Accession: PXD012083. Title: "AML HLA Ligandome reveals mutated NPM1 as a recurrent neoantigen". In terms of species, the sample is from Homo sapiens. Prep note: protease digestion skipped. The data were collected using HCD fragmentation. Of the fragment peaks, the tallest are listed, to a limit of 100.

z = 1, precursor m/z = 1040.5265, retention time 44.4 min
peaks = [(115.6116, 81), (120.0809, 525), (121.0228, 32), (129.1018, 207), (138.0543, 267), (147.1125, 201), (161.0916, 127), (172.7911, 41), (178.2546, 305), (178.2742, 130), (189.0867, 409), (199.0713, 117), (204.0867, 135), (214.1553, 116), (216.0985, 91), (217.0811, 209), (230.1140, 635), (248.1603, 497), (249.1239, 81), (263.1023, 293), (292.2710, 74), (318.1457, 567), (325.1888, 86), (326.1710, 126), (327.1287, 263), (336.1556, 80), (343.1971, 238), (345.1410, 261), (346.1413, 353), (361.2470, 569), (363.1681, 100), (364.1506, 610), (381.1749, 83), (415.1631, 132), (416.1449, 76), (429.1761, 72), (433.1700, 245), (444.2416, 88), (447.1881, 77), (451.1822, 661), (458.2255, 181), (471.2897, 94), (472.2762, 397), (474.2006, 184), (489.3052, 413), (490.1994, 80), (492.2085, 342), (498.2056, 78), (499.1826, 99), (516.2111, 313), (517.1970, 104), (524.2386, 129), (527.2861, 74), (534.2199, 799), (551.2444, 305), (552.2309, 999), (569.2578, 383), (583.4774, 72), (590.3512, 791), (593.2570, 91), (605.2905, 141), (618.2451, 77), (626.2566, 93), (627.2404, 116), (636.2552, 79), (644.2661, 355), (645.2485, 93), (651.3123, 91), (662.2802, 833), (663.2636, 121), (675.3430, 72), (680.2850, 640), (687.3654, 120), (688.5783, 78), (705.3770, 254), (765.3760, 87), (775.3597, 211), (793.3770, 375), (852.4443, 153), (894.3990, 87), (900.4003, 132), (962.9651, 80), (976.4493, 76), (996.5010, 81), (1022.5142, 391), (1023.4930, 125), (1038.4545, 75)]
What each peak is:
147.1125: y1
248.1603: y2
361.2470: y3
489.3052: y4
590.3512: y5
705.3770: y6
852.4443: y7
189.0867: b2
336.1556: b3
451.1822: b4
552.2309: b5
680.2850: b6
793.3770: b7
129.1018: y1-H2O
471.2897: y4-H2O
472.2762: y4-NH3
687.3654: y6-H2O
433.1700: b4-H2O
534.2199: b5-H2O
662.2802: b6-H2O
663.2636: b6-NH3
775.3597: b7-H2O
161.0916: a2
524.2386: a5
765.3760: a7
1022.5142: prec-H2O
1023.4930: prec-NH3
199.0713: int(DT-H2O)
217.0811: int(DT)
230.1140: int(TQ)
249.1239: int(TF)
263.1023: int(FD)
325.1888: int(TQI-H2O)
327.1287: int(DTQ-H2O)
343.1971: int(TQI)
345.1410: int(DTQ)
346.1413: int(TFD-H2O)
364.1506: int(TFD)
444.2416: int(TQIT)
458.2255: int(DTQI)
492.2085: int(FDTQ)
120.0809: Imm-F
Rank 1: STFDTQITK
Estimated confidence: confident, 99%
Calculated mass: 1039.5186 Da | Precursor error: +0.6 ppm | Matched intensity: 70% | Bond coverage: 7 of 8 | Observed mass: 1039.519 Da | Stretches of unproven order: S1-T2